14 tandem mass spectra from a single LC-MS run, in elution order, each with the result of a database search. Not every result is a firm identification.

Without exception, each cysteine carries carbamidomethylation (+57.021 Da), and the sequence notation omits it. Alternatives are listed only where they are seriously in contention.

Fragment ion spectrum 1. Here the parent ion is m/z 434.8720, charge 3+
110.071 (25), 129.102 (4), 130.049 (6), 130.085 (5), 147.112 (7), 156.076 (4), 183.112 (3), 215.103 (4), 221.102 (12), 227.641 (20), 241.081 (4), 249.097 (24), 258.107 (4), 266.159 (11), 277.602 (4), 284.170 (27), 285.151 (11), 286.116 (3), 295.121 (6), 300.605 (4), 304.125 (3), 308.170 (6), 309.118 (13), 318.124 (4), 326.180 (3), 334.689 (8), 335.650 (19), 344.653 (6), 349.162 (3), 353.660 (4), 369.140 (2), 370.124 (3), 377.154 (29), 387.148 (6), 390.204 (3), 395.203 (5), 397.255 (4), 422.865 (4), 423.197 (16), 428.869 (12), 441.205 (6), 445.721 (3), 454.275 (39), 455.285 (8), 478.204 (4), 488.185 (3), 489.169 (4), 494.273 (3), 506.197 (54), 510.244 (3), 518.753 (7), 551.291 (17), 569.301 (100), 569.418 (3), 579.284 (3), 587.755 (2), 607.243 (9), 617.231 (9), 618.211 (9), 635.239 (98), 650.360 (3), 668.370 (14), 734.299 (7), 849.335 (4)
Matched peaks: 147.112: y1; 284.170: y2; 397.255: y3; 454.275: y4; 227.641: y4++; 569.301: y5; 285.151: y5++; 668.370: y6; 334.689: y6++; 518.753: y9++; 506.197: b4; 635.239: b5; 318.124: b5++; 849.335: b7; 129.102: y1-H2O; 130.085: y1-NH3; 266.159: y2-H2O; 551.291: y5-H2O; 650.360: y6-H2O; 390.204: y7-H2O++; 445.721: y8-H2O++; 510.244: y9-NH3++; 249.097: b2-H2O; 377.154: b3-H2O; 488.185: b4-H2O; 489.169: b4-NH3; 617.231: b5-H2O; 618.211: b5-NH3; 309.118: b5-H2O++; 478.204: a4; 607.243: a5; 428.869: precursor-H2O+++; 215.103: int(VD); 241.081: int(E[Dehydrated]E); 308.170: int(GLH); 369.140: int(QE[Dehydrated]E); 423.197: int(DGLH); 110.071: immonium H
Call: EHQE[Dehydrated]EVDGLHK 60% / EHQEE[Dehydrated]VDGLHK 20% / E[Dehydrated]HQEEVDGLHK 5%
Positional isomers that this scan does not fully resolve.

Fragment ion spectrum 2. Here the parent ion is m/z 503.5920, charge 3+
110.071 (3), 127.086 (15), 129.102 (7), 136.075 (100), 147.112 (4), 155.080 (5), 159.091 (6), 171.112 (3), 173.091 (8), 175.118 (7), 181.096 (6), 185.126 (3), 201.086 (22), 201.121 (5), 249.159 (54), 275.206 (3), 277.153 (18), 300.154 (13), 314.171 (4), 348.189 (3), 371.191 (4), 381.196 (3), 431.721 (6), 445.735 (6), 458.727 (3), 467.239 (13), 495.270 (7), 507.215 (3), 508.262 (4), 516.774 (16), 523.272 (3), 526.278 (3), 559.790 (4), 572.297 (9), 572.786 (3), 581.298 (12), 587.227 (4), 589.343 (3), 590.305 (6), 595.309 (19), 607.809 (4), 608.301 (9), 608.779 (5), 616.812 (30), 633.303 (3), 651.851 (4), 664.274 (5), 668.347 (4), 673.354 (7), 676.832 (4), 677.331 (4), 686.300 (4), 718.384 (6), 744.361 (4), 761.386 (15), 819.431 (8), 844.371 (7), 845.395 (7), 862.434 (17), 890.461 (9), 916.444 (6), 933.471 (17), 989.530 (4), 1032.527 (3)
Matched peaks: 175.118: y1; 589.343: y4; 761.386: y6; 381.196: y6++; 862.434: y7; 431.721: y7++; 933.471: y8; 467.239: y8++; 516.774: y9++; 581.298: y10++; 616.812: y11++; 673.354: y12++; 277.153: b2; 348.189: b3; 744.361: y6-NH3; 916.444: y8-NH3; 458.727: y8-NH3++; 508.262: y9-NH3++; 572.786: y10-NH3++; 607.809: y11-H2O++; 608.301: y11-NH3++; 249.159: a2; 155.080: int(AT-H2O); 171.112: int(VA); 173.091: int(AT); 185.126: int(LA); 201.086: int(AE); 300.154: int(AEV); 314.171: int(LAE); 371.191: int(AEVA); 136.075: immonium Y
Call: YLAEVATGDDKK[Carbamyl]R 45% / YLAEVATGDDK[Carbamyl]KR 40%
Positional isomers that this scan does not fully resolve.

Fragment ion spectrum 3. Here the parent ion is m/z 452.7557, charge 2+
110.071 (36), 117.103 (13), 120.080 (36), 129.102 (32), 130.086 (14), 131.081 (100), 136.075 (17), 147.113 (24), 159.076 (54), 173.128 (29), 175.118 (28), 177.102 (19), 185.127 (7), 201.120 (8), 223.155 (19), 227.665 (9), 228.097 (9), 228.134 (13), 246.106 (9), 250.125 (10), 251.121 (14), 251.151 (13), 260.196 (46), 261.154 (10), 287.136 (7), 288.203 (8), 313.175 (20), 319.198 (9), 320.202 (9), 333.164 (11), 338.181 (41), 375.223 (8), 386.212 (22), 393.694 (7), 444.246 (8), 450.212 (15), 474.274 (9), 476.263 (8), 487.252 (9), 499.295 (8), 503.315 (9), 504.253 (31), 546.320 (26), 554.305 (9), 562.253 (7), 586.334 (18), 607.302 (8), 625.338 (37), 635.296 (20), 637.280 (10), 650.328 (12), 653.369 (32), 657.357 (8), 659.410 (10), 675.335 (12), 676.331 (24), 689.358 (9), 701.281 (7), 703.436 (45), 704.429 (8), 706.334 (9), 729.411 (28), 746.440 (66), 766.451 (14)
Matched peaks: 147.113: y1; 260.196: y2; 375.223: y3; 546.320: y4; 659.410: y5; 746.440: y6; 159.076: b2; 246.106: b3; 129.102: y1-H2O; 130.086: y1-NH3; 729.411: y6-NH3; 228.097: b3-H2O; 131.081: a2; 444.246: precursor-NH3++; 487.252: int(SIK[Carbamyl]D)
Call: SASIK[Carbamyl]DIK 90%
Intensity explained: 36%

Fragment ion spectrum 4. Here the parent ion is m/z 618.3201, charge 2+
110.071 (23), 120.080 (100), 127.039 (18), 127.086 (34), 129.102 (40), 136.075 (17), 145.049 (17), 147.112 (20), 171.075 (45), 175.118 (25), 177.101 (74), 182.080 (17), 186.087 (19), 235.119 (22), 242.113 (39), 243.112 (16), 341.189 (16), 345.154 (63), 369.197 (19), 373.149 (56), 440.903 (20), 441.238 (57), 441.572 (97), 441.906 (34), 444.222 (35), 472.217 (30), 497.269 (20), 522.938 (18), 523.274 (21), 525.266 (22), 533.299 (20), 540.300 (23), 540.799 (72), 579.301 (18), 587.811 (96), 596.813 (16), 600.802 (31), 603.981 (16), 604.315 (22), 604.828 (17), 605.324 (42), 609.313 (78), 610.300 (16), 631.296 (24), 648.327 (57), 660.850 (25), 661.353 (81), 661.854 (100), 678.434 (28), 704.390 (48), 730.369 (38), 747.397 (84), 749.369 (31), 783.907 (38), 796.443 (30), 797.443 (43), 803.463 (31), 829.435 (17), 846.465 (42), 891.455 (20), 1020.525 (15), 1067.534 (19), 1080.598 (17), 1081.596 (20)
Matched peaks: 147.112: y1; 533.299: y4; 648.327: y5; 747.397: y6; 846.465: y7; 497.269: y8++; 186.087: b2; 129.102: y1-H2O; 631.296: y5-NH3; 730.369: y6-NH3; 829.435: y7-NH3; 373.149: b4-NH3; 472.217: b5-NH3; 609.313: precursor-H2O++; 120.080: immonium F
Call: QGGFVVDK[Carbamyl]NTK 90%
Intensity explained: 28%

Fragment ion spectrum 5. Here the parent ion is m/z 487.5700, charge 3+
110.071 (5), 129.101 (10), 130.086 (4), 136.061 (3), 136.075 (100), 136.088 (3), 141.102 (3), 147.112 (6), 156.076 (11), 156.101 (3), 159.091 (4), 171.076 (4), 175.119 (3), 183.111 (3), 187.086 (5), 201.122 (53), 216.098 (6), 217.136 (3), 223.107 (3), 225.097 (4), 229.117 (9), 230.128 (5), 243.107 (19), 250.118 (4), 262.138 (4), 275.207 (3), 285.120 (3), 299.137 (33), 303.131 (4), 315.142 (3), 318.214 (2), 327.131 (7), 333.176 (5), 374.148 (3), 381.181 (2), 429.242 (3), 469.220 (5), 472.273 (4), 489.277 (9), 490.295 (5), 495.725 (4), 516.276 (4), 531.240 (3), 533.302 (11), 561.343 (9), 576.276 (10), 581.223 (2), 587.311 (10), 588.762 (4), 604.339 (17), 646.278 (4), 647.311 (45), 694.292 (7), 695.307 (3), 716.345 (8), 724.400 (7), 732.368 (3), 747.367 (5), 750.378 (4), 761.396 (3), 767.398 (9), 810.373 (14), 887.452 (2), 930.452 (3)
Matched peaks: 147.112: y1; 318.214: y2; 533.302: y4; 604.339: y5; 767.398: y6; 930.452: y7; 229.117: b2; 531.240: b5; 694.292: b6; 129.101: y1-H2O; 130.086: y1-NH3; 429.242: y3-NH3; 516.276: y4-NH3; 587.311: y5-NH3; 750.378: y6-NH3; 201.122: a2; 216.098: int(TN); 285.120: int(STN-H2O); 299.137: int(YY-CO); 303.131: int(STN); 327.131: int(YY); 136.075: immonium Y
Call: DISTNYYASQK[Carbamyl]K 90%
Intensity explained: 55%

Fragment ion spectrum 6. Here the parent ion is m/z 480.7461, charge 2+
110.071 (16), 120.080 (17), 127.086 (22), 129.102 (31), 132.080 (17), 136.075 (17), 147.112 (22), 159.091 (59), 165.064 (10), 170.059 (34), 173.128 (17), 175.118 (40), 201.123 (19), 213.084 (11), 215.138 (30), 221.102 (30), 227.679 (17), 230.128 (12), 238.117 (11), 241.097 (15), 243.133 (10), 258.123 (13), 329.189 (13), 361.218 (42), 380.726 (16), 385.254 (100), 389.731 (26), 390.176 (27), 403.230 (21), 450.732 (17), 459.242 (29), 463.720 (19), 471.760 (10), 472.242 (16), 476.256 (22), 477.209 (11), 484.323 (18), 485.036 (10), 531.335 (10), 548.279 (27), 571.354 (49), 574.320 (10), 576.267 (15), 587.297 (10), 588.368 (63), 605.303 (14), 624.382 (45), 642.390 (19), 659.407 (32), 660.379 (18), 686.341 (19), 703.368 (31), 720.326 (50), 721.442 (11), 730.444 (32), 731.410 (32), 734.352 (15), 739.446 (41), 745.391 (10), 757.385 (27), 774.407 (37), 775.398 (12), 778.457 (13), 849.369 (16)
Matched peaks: 175.118: y1; 403.230: y3; 574.320: y4; 703.368: y5; 774.407: y6; 258.123: b2; 686.341: y5-NH3; 757.385: y6-NH3; 230.128: a2; 472.242: precursor-NH3++; 159.091: immonium W
Call: WAEK[Carbamyl]LDR 90%
Intensity explained: 19%

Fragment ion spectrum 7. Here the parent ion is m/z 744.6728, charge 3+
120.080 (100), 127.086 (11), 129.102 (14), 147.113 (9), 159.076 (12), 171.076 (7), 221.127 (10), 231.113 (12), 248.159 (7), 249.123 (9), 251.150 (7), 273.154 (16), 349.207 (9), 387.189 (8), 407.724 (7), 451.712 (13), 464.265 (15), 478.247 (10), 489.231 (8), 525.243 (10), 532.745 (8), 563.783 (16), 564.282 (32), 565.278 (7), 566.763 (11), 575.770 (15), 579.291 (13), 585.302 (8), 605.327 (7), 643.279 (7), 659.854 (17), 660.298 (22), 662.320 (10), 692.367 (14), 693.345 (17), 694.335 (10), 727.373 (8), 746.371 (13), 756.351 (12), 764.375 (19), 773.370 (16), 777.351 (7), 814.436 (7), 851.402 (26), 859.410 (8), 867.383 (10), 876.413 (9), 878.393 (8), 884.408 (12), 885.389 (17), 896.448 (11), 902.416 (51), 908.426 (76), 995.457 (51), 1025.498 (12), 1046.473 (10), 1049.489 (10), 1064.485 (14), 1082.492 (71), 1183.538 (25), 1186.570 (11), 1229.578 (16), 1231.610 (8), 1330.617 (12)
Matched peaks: 147.113: y1; 248.159: y2; 349.207: y3; 478.247: y4; 579.291: y5; 693.345: y6; 764.375: y7; 851.402: y8; 908.426: y9; 995.457: y10; 1082.492: y11; 1183.538: y12; 1330.617: y13; 273.154: b2; 489.231: b4; 660.298: b6; 773.370: b7; 387.189: b7++; 902.416: b8; 451.712: b8++; 1049.489: b9; 525.243: b9++; 575.770: b10++; 129.102: y1-H2O; 231.113: y4-NH3++; 746.371: y7-H2O; 1064.485: y11-H2O; 532.745: y11-H2O++; 643.279: b6-NH3; 756.351: b7-NH3; 884.408: b8-H2O; 885.389: b8-NH3; 566.763: b10-H2O++; 159.076: int(SA); 221.127: int(FT-CO); 249.123: int(FT); 120.080: immonium F
Call: [Carbamyl]-TKSENGLEFTSSGSANTETTK 60% / TK[Carbamyl]SENGLEFTSSGSANTETTK 20%
Positional isomers that this scan does not fully resolve.

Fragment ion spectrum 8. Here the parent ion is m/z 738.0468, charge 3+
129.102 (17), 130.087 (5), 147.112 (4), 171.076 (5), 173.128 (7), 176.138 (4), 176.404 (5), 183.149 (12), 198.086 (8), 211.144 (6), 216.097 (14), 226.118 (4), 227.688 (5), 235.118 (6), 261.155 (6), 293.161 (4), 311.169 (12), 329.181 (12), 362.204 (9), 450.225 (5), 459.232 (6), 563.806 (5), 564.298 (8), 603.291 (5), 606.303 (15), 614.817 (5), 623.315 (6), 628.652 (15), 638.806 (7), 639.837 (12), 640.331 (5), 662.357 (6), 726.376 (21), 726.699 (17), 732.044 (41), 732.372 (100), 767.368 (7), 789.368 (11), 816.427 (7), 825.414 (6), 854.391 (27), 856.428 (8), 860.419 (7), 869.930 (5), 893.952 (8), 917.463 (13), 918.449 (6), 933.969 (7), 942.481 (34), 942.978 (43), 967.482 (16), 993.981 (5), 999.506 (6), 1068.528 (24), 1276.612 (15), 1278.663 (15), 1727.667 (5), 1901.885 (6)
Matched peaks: 147.112: y1; 261.155: y2; 362.204: y3; 767.368: y6; 854.391: y7; 967.482: y8; 1068.528: y9; 1278.663: y11; 639.837: y11++; 893.952: y15++; 942.481: y16++; 628.652: y16+++; 216.097: b2; 329.181: b3; 129.102: y1-H2O; 130.087: y1-NH3; 816.427: y14-H2O++; 933.969: y16-NH3++; 198.086: b2-H2O; 311.169: b3-H2O; 459.232: b8-NH3++; 563.806: b10-H2O++; 564.298: b10-NH3++; 614.817: b11-NH3++; 732.044: precursor-H2O+++; 732.372: precursor-NH3+++; 183.149: int(LP-CO); 211.144: int(LP); 235.118: int(PH); 942.978: y16++ iso1
Call: QSLPHENKPLTLSNYQTNK 99%
Intensity explained: 69% | Specificity: one end was not made by the enzyme

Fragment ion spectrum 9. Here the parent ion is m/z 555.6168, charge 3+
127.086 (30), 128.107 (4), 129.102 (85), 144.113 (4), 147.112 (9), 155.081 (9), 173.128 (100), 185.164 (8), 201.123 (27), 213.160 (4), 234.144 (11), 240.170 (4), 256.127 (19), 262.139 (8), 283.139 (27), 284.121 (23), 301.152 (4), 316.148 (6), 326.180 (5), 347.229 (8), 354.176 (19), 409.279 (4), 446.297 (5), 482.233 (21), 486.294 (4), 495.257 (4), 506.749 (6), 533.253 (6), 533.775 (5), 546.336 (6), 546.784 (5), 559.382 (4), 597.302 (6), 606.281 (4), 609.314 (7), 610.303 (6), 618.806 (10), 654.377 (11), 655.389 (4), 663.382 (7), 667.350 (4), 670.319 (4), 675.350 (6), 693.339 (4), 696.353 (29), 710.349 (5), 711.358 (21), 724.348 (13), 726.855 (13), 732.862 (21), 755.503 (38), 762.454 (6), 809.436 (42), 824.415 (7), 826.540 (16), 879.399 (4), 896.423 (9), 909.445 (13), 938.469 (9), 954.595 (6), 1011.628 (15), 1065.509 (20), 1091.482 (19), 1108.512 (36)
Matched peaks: 482.233: y4; 710.349: y6; 896.423: y7; 1108.512: y9; 618.806: y10++; 675.350: y11++; 732.862: y12++; 201.123: b2; 316.148: b3; 654.377: b6; 506.749: b9++; 879.399: y7-NH3; 1091.482: y9-NH3; 724.348: y12-NH3++; 173.128: a2
Call: TVDLKPDWGK[Carbamyl]GYSR 85%
Intensity explained: 33%

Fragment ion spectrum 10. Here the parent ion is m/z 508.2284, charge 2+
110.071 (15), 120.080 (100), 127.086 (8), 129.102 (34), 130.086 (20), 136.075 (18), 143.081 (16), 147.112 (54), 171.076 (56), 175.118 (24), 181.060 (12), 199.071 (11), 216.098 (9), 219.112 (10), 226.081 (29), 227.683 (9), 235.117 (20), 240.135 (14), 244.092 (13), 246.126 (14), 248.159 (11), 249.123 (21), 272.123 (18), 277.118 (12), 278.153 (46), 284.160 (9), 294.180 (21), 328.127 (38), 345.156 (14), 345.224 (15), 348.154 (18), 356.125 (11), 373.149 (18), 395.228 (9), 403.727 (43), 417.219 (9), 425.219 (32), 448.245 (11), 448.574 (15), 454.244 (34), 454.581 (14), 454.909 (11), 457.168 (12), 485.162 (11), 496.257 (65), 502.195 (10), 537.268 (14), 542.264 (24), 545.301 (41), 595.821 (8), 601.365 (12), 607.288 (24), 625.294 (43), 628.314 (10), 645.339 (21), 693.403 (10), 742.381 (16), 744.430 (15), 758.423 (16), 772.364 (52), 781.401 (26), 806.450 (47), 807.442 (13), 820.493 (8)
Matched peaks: 147.112: y1; 278.153: y2; 425.219: y3; 496.257: y4; 625.294: y5; 772.364: y6; 244.092: b2; 129.102: y1-H2O; 130.086: y1-NH3; 607.288: y5-H2O; 226.081: b2-H2O; 373.149: b3-H2O; 502.195: b4-H2O; 216.098: a2; 348.154: int(FEA); 120.080: immonium F
Call: ENFEAFMK 99%
Intensity explained: 40% | Specificity: one end was not made by the enzyme

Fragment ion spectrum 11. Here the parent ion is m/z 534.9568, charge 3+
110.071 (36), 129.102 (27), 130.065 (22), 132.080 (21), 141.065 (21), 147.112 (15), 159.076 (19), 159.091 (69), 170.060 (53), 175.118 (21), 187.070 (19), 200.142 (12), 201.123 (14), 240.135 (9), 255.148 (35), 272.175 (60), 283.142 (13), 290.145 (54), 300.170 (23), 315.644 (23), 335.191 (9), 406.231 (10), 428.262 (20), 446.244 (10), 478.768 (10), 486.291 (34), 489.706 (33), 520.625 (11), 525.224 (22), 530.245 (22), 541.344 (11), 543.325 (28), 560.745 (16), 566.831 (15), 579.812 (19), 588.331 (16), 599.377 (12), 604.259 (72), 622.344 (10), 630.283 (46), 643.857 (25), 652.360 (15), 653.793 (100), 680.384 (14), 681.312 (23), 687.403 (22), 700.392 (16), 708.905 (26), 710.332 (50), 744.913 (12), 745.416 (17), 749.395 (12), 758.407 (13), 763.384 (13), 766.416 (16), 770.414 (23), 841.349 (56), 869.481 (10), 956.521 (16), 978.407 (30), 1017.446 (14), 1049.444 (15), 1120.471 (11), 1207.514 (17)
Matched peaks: 147.112: y1; 335.191: y3; 406.231: y4; 763.384: y7; 446.244: y8++; 588.331: y10++; 652.360: y11++; 708.905: y12++; 766.416: y13++; 187.070: b2; 129.102: y1-H2O; 579.812: y10-NH3++; 643.857: y11-NH3++; 700.392: y12-NH3++; 159.076: a2
Call: ADLQK[Carbamyl]LKDELASTK 35%

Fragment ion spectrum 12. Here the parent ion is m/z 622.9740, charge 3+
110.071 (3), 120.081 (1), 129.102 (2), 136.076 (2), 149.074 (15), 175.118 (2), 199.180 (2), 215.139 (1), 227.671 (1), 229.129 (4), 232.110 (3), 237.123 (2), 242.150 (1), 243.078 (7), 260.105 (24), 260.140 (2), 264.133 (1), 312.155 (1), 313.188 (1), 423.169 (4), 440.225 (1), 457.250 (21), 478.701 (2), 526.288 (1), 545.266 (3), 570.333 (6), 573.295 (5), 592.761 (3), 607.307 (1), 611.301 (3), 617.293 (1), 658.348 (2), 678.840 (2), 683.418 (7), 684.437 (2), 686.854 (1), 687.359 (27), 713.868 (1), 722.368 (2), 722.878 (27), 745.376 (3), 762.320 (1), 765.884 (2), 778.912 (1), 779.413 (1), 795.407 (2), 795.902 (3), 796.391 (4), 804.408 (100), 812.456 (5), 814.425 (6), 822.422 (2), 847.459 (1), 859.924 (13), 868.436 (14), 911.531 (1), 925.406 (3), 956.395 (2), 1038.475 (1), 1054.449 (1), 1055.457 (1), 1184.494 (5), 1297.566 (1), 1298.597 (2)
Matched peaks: 956.395: y8; 478.701: y8++; 1055.457: y9; 1184.494: y10; 592.761: y10++; 215.139: b2; 570.333: b5; 683.418: b6; 812.456: b7; 911.531: b8; 796.391: b13++; 617.293: precursor-NH3+++; 136.076: immonium Y
Call: TLQNILEVEKEMYGAE 65%

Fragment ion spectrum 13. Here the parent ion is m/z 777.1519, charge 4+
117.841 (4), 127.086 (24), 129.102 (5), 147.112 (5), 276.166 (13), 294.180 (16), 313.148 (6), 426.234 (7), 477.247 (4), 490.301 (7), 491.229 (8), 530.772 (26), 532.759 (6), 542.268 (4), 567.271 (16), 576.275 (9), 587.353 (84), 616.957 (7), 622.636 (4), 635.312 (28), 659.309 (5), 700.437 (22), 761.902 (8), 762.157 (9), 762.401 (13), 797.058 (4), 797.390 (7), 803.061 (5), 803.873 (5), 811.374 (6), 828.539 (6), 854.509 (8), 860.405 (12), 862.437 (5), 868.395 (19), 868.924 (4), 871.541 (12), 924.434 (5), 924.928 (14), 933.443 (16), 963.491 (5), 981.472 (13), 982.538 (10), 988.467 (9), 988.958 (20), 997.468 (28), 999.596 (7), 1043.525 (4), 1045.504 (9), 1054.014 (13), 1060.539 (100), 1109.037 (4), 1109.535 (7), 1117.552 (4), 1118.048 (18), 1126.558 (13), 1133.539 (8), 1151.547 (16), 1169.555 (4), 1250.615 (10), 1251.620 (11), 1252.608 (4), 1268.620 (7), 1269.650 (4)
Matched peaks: 147.112: y1; 294.180: y2; 490.301: y4; 587.353: y5; 700.437: y6; 871.541: y7; 999.596: y8; 868.924: b15++; 933.443: b16++; 622.636: b16+++; 997.468: b17++; 1054.014: b18++; 1118.048: b19++; 129.102: y1-H2O; 854.509: y7-NH3; 803.873: b14-NH3++; 860.405: b15-NH3++; 924.434: b16-H2O++; 924.928: b16-NH3++; 988.467: b17-H2O++; 988.958: b17-NH3++; 1045.504: b18-NH3++; 1109.037: b19-H2O++; 1109.535: b19-NH3++; 1251.620: b21-NH3++
Call: QTMQVDEHARPQTTLEQLQK[Carbamyl]LPPVFK 40%

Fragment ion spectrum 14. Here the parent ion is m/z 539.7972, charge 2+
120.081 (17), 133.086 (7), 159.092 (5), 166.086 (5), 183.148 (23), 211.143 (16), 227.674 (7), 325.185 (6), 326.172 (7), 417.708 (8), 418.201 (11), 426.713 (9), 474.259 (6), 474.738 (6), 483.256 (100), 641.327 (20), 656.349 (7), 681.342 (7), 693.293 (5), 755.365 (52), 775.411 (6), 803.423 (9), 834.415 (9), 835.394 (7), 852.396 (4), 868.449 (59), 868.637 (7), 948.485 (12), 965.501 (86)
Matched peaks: 641.327: y5; 868.449: y7; 965.501: y8; 483.256: y8++; 211.143: b2; 325.185: b3; 948.485: y8-NH3; 474.738: y8-NH3++; 183.148: a2
Call: LPNLGK[Carbamyl]HEK 50% / LPNLGKHEK[Carbamyl] 30%
Positional isomers that this scan does not fully resolve.

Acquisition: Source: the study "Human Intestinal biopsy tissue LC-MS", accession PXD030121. Sampled organism(s): Homo sapiens. The sample: material: colon biopsy tissue; clinical group: severe ulcerative colitis; treatment: none (no infliximab history). Proteolysis: trypsin. Which instrument and fragmentation? Orbitrap Exploris 480 and HCD.